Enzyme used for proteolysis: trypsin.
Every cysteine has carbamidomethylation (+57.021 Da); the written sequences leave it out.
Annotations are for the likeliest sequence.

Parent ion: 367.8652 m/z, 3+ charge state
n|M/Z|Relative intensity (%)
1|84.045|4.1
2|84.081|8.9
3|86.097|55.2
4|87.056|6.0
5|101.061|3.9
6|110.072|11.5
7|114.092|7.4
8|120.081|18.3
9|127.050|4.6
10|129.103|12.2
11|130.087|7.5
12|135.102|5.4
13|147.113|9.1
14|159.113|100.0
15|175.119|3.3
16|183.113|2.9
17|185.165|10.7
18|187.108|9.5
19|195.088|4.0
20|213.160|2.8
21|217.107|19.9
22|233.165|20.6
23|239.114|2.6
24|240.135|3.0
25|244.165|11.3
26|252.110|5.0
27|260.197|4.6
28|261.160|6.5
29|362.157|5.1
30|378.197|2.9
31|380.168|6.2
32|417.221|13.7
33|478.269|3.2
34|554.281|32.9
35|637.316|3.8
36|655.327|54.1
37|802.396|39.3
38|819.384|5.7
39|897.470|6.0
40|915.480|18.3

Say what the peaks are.
175.119,y1
417.221,y3
554.281,y4
655.327,y5
802.396,y6
915.480,y7
187.108,b2
637.316,y5-H2O
897.470,y7-H2O
159.113,a2
185.165,internal-VI-CO
213.160,internal-VI
233.165,internal-IF-CO
239.114,internal-TH
252.110,internal-HN
261.160,internal-IF
380.168,internal-HNQ
84.045,Imm-Q-NH3
86.097,Imm-L/I
87.056,Imm-N
110.072,Imm-H
120.081,Imm-F

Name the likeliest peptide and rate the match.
{"SVIFTHNQR": "confident, 99%"}

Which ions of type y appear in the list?
y1, y3, y4, y5, y6 and y7.

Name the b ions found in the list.
b2.